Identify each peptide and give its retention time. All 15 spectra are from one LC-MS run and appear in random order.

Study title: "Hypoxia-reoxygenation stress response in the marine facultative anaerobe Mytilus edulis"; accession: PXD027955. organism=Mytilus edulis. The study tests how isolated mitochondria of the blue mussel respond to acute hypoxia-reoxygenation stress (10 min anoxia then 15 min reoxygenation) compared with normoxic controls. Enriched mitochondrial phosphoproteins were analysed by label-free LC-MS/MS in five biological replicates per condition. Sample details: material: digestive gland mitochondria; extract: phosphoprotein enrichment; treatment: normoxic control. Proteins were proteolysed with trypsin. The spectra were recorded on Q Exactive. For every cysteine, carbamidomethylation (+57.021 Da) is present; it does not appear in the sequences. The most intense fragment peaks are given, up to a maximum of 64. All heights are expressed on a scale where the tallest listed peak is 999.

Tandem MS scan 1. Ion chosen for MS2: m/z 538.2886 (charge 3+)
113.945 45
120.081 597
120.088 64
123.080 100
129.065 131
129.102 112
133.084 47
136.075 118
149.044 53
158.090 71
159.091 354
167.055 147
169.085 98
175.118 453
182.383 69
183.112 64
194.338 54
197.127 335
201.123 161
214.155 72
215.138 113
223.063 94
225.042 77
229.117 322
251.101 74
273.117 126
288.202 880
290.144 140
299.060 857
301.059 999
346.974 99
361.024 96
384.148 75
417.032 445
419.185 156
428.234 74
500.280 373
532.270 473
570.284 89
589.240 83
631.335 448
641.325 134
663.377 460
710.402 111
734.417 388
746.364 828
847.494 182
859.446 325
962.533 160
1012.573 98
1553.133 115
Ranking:
1. QLAQEALIDVLEDR (99%)
Annotated peaks: [(158.090, "y1-NH3"), (175.118, "y1"), (214.155, "a2"), (273.117, "y2-NH3"), (290.144, "y2"), (419.185, "y3"), (532.270, "y4"), (570.284, "b5"), (631.335, "y5"), (641.325, "b6"), (746.364, "y6"), (859.446, "y7")]
Elution time: 128.4 minutes

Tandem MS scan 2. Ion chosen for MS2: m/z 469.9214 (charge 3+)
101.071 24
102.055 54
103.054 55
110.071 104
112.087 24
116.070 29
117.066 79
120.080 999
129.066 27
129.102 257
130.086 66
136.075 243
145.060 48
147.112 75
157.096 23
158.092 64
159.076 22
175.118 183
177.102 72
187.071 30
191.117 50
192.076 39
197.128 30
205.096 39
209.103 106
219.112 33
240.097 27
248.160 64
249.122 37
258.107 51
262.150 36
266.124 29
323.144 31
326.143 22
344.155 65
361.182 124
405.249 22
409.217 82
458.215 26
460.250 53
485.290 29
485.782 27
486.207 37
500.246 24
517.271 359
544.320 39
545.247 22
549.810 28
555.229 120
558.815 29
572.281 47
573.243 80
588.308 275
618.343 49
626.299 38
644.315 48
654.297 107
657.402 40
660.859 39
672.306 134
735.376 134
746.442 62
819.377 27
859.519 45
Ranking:
1. SGFEQIKQELTK (99%)
Annotated peaks: [(101.071, "imm(Q)"), (102.055, "imm(E)"), (116.070, "y2-NH3^2"), (117.066, "a2"), (120.080, "imm(F)"), (129.102, "y1-H2O"), (130.086, "y1-NH3"), (145.060, "b2"), (147.112, "y1"), (248.160, "y2"), (485.290, "y8-H2O^2"), (485.782, "y8-NH3^2"), (549.810, "y9-H2O^2"), (558.815, "y9^2"), (572.281, "b10-NH3^2"), (618.343, "y5"), (660.859, "y11^2"), (746.442, "y6"), (859.519, "y7")]
Elution time: 74.2 minutes

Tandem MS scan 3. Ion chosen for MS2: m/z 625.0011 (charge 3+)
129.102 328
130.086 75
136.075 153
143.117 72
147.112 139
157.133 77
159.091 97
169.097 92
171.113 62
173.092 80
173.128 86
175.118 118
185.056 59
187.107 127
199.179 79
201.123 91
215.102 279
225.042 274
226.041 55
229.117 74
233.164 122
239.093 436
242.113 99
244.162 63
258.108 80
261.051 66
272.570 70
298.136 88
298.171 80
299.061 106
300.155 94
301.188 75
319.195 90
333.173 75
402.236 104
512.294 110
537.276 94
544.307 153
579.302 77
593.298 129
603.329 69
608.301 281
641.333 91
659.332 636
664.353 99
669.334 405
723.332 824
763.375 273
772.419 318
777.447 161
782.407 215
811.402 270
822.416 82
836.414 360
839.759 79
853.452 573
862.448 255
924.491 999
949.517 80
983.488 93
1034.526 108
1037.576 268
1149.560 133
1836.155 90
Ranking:
1. IFAAHELAAIIDAAM[Oxidation]ATK (99%)
Annotated peaks: [(129.102, "y1-H2O"), (130.086, "y1-NH3"), (147.112, "y1"), (173.092, "internal AT"), (201.123, "internal ID-CO"), (229.117, "internal ID"), (233.164, "a2"), (258.108, "internal DAA"), (300.155, "internal IDA"), (301.188, "y3-H2O"), (319.195, "y3"), (402.236, "y4-CH4SO"), (537.276, "y5"), (544.307, "y6-CH4SO"), (608.301, "y6"), (659.332, "y7-CH4SO"), (669.334, "b6"), (723.332, "y7"), (772.419, "y8-CH4SO"), (782.407, "b7"), (836.414, "y8"), (853.452, "b8"), (924.491, "b9"), (1037.576, "b10")]
Elution time: 126.3 minutes

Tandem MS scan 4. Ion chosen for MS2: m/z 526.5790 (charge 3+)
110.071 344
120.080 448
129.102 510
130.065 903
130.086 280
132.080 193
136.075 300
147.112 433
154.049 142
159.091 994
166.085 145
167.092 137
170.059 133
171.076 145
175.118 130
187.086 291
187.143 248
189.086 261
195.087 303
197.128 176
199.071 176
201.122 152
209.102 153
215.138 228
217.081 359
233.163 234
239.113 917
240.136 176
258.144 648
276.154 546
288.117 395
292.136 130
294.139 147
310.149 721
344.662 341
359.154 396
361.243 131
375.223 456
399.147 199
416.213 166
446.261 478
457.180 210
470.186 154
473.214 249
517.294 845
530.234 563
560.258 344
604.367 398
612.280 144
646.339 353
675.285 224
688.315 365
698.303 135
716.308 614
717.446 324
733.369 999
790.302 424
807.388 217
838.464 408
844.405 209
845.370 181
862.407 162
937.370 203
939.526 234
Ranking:
1. THAYGWESEAAVEK (99%)
Annotated peaks: [(110.071, "imm(H)"), (129.102, "y1-H2O"), (130.086, "y1-NH3"), (136.075, "imm(Y)"), (147.112, "y1"), (159.091, "imm(W)"), (189.086, "internal ES-CO"), (199.071, "internal ES-H2O"), (209.102, "internal HA"), (217.081, "internal ES"), (239.113, "b2"), (258.144, "y2-H2O"), (276.154, "y2"), (288.117, "internal SEA"), (292.136, "b3-H2O"), (310.149, "b3"), (359.154, "internal SEAA"), (375.223, "y3"), (446.261, "y4"), (473.214, "b4"), (517.294, "y5"), (530.234, "b5"), (646.339, "y6"), (688.315, "a6"), (698.303, "b6-H2O"), (716.308, "b6"), (733.369, "y7"), (844.405, "y8-H2O"), (862.407, "y8")]
Elution time: 52.0 minutes

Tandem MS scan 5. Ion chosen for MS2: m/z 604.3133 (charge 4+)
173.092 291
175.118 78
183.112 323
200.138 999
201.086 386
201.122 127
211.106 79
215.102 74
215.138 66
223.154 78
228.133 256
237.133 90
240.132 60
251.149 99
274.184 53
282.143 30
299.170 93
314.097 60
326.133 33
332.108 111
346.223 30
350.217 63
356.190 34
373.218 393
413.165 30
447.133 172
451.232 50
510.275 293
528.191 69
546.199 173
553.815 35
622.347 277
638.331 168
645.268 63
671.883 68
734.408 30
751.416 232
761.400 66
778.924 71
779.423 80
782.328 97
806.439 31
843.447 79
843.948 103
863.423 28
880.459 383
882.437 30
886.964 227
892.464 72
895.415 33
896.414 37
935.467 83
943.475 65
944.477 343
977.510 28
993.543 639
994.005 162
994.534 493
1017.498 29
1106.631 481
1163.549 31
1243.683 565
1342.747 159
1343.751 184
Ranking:
1. NIAEVDSEDVVHLLEIQHPTR (99%)
Annotated peaks: [(173.092, "internal AE-CO"), (175.118, "y1"), (200.138, "a2"), (201.086, "internal AE"), (211.106, "b2-NH3"), (215.102, "internal VD"), (223.154, "internal HL-CO"), (228.133, "b2"), (237.133, "internal VH"), (251.149, "internal HL"), (282.143, "b3-NH3"), (299.170, "b3"), (314.097, "internal DSE-H2O"), (332.108, "internal DSE"), (350.217, "internal VHL"), (356.190, "y3-NH3"), (373.218, "y3"), (447.133, "internal DSED"), (510.275, "y4"), (553.815, "y9^2"), (622.347, "y10^2"), (638.331, "y5"), (671.883, "y11^2"), (751.416, "y6"), (778.924, "y13^2"), (779.423, "y13^2+i"), (843.447, "y14^2"), (843.948, "y14^2+i"), (880.459, "y7"), (886.964, "y15^2"), (935.467, "y16-H2O^2"), (944.477, "y16^2"), (993.543, "y8"), (994.005, "y17^2"), (1106.631, "y9"), (1243.683, "y10"), (1342.747, "y11"), (1343.751, "y11+i")]
Elution time: 112.3 minutes

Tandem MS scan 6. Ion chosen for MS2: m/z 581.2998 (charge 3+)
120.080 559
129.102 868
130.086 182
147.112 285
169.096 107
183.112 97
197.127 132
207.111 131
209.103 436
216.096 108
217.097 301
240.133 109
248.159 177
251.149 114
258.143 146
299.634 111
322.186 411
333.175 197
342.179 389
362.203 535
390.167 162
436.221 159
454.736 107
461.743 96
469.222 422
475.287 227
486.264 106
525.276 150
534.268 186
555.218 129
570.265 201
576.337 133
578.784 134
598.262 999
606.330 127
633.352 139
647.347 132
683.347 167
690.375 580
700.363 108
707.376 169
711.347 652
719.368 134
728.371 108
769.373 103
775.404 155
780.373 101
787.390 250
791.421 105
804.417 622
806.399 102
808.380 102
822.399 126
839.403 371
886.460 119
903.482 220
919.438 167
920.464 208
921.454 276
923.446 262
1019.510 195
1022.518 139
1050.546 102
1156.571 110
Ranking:
1. AHIM[Oxidation]EIQVNGGTISQK (99%)
Annotated peaks: [(129.102, "y1-H2O"), (130.086, "y1-NH3"), (147.112, "y1"), (209.103, "b2"), (216.096, "internal SQ"), (251.149, "internal HI"), (258.143, "y2-NH3"), (299.634, "b5^2"), (322.186, "b3"), (362.203, "y3"), (390.167, "internal IM[Oxidation]E"), (469.222, "b4"), (475.287, "y4"), (534.268, "b5-CH4SO"), (570.265, "a5"), (576.337, "y5"), (598.262, "b5"), (633.352, "y6"), (647.347, "b6-CH4SO"), (683.347, "a6"), (690.375, "y7"), (711.347, "b6"), (775.404, "b7-CH4SO"), (787.390, "y8-NH3"), (804.417, "y8"), (839.403, "b7"), (886.460, "y9-NH3"), (903.482, "y9"), (920.464, "b8-H2O"), (921.454, "b8-NH3")]
Probably mixed in: IKADRDNHVLHVTDTGIGMTK (4+), giving y2 248.159, y4 436.221, y7 707.376, y8 822.399, y9 923.446, y10 1022.518
Elution time: 52.2 minutes

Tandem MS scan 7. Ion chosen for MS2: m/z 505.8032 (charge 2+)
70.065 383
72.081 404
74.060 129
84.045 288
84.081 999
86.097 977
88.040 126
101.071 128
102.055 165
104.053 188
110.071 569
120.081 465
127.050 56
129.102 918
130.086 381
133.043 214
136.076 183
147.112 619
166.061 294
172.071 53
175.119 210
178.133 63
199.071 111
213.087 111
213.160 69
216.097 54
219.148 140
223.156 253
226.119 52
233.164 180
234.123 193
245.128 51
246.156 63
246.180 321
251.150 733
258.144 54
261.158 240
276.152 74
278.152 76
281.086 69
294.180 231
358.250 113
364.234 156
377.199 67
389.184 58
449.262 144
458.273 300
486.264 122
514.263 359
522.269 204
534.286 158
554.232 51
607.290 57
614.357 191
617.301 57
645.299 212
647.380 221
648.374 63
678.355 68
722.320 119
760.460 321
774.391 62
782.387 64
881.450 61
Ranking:
1. LHILTSQAK (99%)
Annotated peaks: [(74.060, "imm(T)"), (84.045, "imm(Q-NH3)"), (84.081, "imm(K-NH3)"), (86.097, "imm(L/I)"), (101.071, "imm(Q)"), (110.071, "imm(H)"), (129.102, "y1-H2O"), (130.086, "y1-NH3"), (147.112, "y1"), (223.156, "a2"), (251.150, "b2"), (364.234, "b3"), (449.262, "y8^2"), (534.286, "y5"), (647.380, "y6"), (760.460, "y7")]
Elution time: 26.9 minutes

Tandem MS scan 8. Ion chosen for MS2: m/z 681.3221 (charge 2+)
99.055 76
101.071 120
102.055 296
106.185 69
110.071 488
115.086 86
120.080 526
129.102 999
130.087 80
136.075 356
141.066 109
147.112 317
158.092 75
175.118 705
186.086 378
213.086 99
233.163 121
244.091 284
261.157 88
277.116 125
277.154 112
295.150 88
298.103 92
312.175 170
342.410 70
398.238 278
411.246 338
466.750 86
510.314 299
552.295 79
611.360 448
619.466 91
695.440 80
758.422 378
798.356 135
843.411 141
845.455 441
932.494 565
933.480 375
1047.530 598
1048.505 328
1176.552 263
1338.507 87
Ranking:
1. ANEDSSFTVVHR (99%)
Annotated peaks: [(102.055, "imm(E)"), (110.071, "imm(H)"), (120.080, "imm(F)"), (158.092, "a2"), (175.118, "y1"), (186.086, "b2"), (244.091, "internal NE"), (295.150, "y2-NH3"), (298.103, "b3-NH3"), (312.175, "y2"), (411.246, "y3"), (466.750, "y8^2"), (510.314, "y4"), (611.360, "y5"), (758.422, "y6"), (845.455, "y7"), (932.494, "y8"), (1047.530, "y9"), (1176.552, "y10")]
Elution time: 44.3 minutes

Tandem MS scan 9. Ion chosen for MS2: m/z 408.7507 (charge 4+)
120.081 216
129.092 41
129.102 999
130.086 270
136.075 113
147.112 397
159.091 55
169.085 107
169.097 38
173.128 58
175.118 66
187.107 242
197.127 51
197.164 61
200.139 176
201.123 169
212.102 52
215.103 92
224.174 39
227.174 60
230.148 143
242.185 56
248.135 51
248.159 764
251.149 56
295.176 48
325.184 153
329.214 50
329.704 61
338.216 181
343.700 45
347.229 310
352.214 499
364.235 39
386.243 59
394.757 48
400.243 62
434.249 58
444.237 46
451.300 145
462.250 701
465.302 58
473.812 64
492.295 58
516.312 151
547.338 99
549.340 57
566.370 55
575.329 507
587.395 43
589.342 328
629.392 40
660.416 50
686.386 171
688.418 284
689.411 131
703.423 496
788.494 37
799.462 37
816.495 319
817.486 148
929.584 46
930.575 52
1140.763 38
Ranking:
1. KLPNLHLIQLDVTK (99%)
Annotated peaks: [(129.102, "y1-H2O"), (130.086, "y1-NH3"), (147.112, "y1"), (173.128, "internal VT-CO"), (187.107, "internal DV-CO"), (201.123, "internal VT"), (212.102, "internal PN"), (215.103, "internal DV"), (224.174, "b2-H2O"), (227.174, "internal LI"), (230.148, "y2-H2O"), (242.185, "b2"), (248.159, "y2"), (251.149, "internal LH"), (325.184, "internal LPN"), (329.214, "y3-H2O"), (343.700, "b6-NH3^2"), (347.229, "y3"), (352.214, "b6^2"), (364.235, "internal LHL"), (400.243, "b7-NH3^2"), (444.237, "y4-H2O"), (462.250, "y4"), (465.302, "b8^2"), (549.340, "b5-NH3"), (566.370, "b5"), (575.329, "y5"), (686.386, "b6-NH3"), (703.423, "b6"), (799.462, "y7-NH3"), (816.495, "b7"), (929.584, "b8")]
Elution time: 84.2 minutes

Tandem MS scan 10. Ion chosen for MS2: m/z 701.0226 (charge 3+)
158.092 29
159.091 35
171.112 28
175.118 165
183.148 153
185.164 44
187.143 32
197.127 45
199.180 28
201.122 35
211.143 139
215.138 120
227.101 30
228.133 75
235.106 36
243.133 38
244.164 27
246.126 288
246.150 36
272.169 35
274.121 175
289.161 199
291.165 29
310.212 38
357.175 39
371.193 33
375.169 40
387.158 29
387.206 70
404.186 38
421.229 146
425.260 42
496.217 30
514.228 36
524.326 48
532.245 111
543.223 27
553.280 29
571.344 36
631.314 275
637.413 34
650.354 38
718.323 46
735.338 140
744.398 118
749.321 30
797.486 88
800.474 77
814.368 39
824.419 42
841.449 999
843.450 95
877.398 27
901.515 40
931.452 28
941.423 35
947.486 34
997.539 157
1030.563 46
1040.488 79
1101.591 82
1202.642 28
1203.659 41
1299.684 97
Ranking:
1. CIITNM[Oxidation]QNLGVPIVQDGGR (99%)
Annotated peaks: [(158.092, "y1-NH3"), (171.112, "internal LG"), (175.118, "y1"), (183.148, "internal PI-CO"), (187.143, "internal IT-CO"), (197.127, "internal VP"), (211.143, "internal PI"), (215.138, "internal IT"), (228.133, "internal NL"), (246.126, "a2"), (274.121, "b2"), (289.161, "y3"), (310.212, "internal VPI"), (387.158, "y4-NH3"), (387.206, "b3"), (404.186, "y4"), (421.229, "y8^2"), (514.228, "y5-H2O"), (532.245, "y5"), (631.314, "y6"), (744.398, "y7"), (749.321, "b6"), (824.419, "y8-NH3"), (841.449, "y8"), (997.539, "y10")]
Elution time: 91.7 minutes

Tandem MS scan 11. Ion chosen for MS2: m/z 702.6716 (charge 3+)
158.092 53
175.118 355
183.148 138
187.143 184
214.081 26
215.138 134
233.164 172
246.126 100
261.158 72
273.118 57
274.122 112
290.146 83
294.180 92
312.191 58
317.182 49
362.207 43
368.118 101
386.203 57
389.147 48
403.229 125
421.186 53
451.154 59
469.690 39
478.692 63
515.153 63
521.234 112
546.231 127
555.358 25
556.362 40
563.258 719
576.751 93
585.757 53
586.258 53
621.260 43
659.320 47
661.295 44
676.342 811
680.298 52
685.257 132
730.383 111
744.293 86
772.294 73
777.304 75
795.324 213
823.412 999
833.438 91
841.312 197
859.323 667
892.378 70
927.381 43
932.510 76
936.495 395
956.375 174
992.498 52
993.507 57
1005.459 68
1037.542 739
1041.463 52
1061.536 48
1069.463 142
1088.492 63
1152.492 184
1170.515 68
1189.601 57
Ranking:
1. SSGLM[Oxidation]HDDPITLFICLDR (99%)
Annotated peaks: [(158.092, "y1-NH3"), (175.118, "y1"), (187.143, "internal IT-CO"), (214.081, "b3-H2O"), (215.138, "internal IT"), (233.164, "internal LF-CO"), (246.126, "internal IC-CO"), (261.158, "internal LF"), (273.118, "y2-NH3"), (274.122, "internal IC"), (290.146, "y2"), (294.180, "internal PIT-H2O"), (312.191, "internal PIT"), (362.207, "internal TLF"), (368.118, "internal HDD"), (386.203, "y3-NH3"), (389.147, "internal CLD"), (403.229, "y3"), (469.690, "b9-H2O^2"), (478.692, "b9^2"), (515.153, "internal M[Oxidation]HDD"), (546.231, "y4-NH3"), (563.258, "y4"), (576.751, "b11-H2O^2"), (585.757, "b11^2"), (586.258, "b11^2+i"), (659.320, "y5-NH3"), (676.342, "y5"), (680.298, "b7-CH4SO"), (744.293, "b7"), (795.324, "b8-CH4SO"), (823.412, "y6"), (841.312, "b8-H2O"), (859.323, "b8"), (892.378, "b9-CH4SO"), (936.495, "y7"), (956.375, "b9"), (1005.459, "b10-CH4SO"), (1037.542, "y8"), (1041.463, "a10"), (1069.463, "b10"), (1152.492, "b11-H2O"), (1170.515, "b11")]
Elution time: 130.8 minutes

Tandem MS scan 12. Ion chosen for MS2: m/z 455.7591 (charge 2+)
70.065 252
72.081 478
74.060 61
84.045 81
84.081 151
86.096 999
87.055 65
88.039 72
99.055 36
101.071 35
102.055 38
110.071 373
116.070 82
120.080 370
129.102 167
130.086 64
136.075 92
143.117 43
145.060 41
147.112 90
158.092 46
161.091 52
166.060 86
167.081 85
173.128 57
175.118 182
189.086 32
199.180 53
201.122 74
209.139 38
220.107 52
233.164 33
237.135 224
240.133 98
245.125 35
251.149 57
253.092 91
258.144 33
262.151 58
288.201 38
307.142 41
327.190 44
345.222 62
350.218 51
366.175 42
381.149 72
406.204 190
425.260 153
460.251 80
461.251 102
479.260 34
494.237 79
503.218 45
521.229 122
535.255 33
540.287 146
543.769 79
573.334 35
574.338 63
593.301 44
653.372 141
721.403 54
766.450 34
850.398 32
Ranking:
1. KEIDHLR (95%)
Annotated peaks: [(84.045, "imm(E-H2O)"), (84.081, "imm(K-NH3)"), (86.096, "imm(L/I)"), (88.039, "imm(D)"), (102.055, "imm(E)"), (110.071, "imm(H)"), (158.092, "y1-NH3"), (175.118, "y1"), (240.133, "b2-H2O"), (258.144, "b2"), (288.201, "y2"), (327.190, "y5^2"), (366.175, "internal IDH"), (425.260, "y3"), (479.260, "internal IDHL"), (540.287, "y4"), (653.372, "y5")]
Elution time: 65.3 minutes

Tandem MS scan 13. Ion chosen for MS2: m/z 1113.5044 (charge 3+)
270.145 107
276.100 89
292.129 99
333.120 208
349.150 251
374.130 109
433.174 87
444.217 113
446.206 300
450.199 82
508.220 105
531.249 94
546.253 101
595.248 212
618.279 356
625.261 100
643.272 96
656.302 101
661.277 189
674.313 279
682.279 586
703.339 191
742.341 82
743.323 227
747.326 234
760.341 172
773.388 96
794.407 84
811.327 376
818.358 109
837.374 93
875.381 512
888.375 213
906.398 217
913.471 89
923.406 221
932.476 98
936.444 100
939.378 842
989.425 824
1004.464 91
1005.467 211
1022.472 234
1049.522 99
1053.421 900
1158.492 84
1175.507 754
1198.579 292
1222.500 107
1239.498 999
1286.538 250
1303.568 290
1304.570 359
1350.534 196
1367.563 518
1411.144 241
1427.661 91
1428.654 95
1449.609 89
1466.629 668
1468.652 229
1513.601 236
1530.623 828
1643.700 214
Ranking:
1. SSLNSGDVYVLDLGM[Oxidation]QIYQWNGAESSGM[Oxidation]ER (99%)
Annotated peaks: [(270.145, "b3-H2O"), (276.100, "internal M[Oxidation]Q"), (292.129, "internal YQ"), (333.120, "internal GM[Oxidation]Q"), (374.130, "internal NSGD"), (433.174, "y8-NH3^2"), (444.217, "y4-CH4SO"), (446.206, "internal LGM[Oxidation]Q"), (508.220, "y4"), (531.249, "y5-CH4SO"), (546.253, "b6"), (595.248, "y5"), (618.279, "y6-CH4SO"), (643.272, "b7-H2O"), (661.277, "b7"), (682.279, "y6"), (742.341, "b8-H2O"), (743.323, "b8-NH3"), (747.326, "y7-CH4SO"), (760.341, "b8"), (811.327, "y7"), (818.358, "y8-CH4SO"), (875.381, "y9-CH4SO"), (923.406, "b9"), (939.378, "y9"), (989.425, "y10-CH4SO"), (1004.464, "b10-H2O"), (1022.472, "b10"), (1053.421, "y10"), (1175.507, "y11-CH4SO"), (1239.498, "y11"), (1303.568, "y12-CH4SO"), (1304.570, "y12-CH4SO+i"), (1350.534, "y12-NH3"), (1367.563, "y12"), (1466.629, "y13-CH4SO"), (1513.601, "y13-NH3"), (1530.623, "y13"), (1643.700, "y14")]
Elution time: 144.8 minutes

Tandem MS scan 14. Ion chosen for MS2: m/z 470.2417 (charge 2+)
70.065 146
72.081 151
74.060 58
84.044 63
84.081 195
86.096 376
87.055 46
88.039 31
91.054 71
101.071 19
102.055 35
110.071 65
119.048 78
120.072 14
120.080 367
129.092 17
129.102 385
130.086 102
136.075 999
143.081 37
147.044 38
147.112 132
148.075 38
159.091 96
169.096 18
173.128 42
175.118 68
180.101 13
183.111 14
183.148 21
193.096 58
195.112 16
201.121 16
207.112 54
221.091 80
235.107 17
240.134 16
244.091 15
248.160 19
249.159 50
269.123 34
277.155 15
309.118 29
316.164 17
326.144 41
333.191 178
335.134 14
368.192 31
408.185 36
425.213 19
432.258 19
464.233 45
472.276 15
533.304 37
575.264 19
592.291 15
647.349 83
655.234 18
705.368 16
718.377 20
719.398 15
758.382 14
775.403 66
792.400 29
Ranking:
1. FSLQSETK (95%)
Annotated peaks: [(74.060, "imm(T)"), (84.044, "imm(E-H2O)"), (84.081, "imm(K-NH3)"), (86.096, "imm(L/I)"), (101.071, "imm(Q)"), (102.055, "imm(E)"), (120.080, "imm(F)"), (129.102, "y1-H2O"), (130.086, "y1-NH3"), (147.112, "y1"), (207.112, "a2"), (235.107, "b2"), (248.160, "y2"), (464.233, "y4"), (575.264, "y5-NH3"), (592.291, "y5"), (705.368, "y6"), (792.400, "y7")]
Probably mixed in: YGNATVWK (2+), giving b2 221.091, y2 333.191, b3 335.134, y3 432.258, y4 533.304, y7 775.403
Elution time: 44.2 minutes

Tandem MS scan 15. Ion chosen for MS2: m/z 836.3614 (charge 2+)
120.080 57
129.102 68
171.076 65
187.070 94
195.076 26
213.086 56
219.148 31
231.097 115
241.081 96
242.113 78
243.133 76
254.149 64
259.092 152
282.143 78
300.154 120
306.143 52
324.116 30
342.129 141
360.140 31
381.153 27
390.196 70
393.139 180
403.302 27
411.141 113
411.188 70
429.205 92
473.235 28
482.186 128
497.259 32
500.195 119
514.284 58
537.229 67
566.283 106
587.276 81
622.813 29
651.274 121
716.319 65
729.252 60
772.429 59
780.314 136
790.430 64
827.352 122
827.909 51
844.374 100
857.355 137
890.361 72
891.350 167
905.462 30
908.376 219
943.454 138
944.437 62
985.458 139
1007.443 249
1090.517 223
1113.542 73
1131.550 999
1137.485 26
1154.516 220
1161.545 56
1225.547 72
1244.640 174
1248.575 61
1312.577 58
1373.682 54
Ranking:
1. EETSAFVQENM[Oxidation]NEK (99%)
Annotated peaks: [(120.080, "imm(F)"), (129.102, "y1-H2O"), (231.097, "a2"), (241.081, "b2-H2O"), (259.092, "b2"), (306.143, "internal SAF"), (342.129, "b3-H2O"), (360.140, "b3"), (390.196, "y3"), (473.235, "y4-CH4SO"), (500.195, "b5-H2O"), (537.229, "y4"), (587.276, "y5-CH4SO"), (651.274, "y5"), (716.319, "y6-CH4SO"), (780.314, "y6"), (827.352, "prec-H2O^2"), (844.374, "y7-CH4SO"), (890.361, "y7-H2O"), (891.350, "y7-NH3"), (908.376, "y7"), (1007.443, "y8"), (1090.517, "y9-CH4SO"), (1137.485, "y9-NH3"), (1154.516, "y9"), (1161.545, "y10-CH4SO"), (1225.547, "y10"), (1248.575, "y11-CH4SO"), (1312.577, "y11")]
Probably mixed in: EGLELPEDEEEKKK (2+), giving b2 187.070, b3 300.154, y3 403.302, y6 790.430, y9 1131.550, y10 1244.640, y11 1373.682
Elution time: 49.0 minutes